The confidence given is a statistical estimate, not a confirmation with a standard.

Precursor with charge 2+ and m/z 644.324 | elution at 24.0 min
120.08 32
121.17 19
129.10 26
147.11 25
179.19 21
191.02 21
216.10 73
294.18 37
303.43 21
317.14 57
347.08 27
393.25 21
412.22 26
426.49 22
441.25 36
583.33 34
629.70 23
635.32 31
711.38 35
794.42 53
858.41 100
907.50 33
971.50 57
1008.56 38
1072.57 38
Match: TNTIM[+15.9949]QAAFFK, 99%
Formula: C58H90N14O17S
Intensity explained: 81%
Bonds covered: 8 of 10
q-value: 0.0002
Precursor neutral mass: 1286.633 Da
Order taken from the database: T1-N2
Peak identities:
120.08 32 imm F
121.17 19 none
129.10 26 y1-H2O
147.11 25 y1
179.19 21 none
191.02 21 none
216.10 73 b2
294.18 37 y2
303.43 21 none
317.14 57 b3
347.08 27 none
393.25 21 none
412.22 26 b4-H2O
426.49 22 none
441.25 36 y3
583.33 34 y5
629.70 23 none
635.32 31 p-H2O 2+
711.38 35 y6
794.42 53 y7-CH4SO
858.41 100 y7
907.50 33 y8-CH4SO
971.50 57 y8
1008.56 38 y9-CH4SO
1072.57 38 y9

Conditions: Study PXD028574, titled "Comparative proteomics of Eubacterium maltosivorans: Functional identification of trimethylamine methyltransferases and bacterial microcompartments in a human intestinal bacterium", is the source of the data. This sample is of Eubacterium maltosivorans origin. The sample: material: cells; medium: basal medium with 2.5 g/L peptone and 2.5 g/L yeast extract; time: late exponential phase. The proteins had been digested by trypsin. Fragmentation was carried out by HCD, with Orbitrap Exploris 480 as the instrument.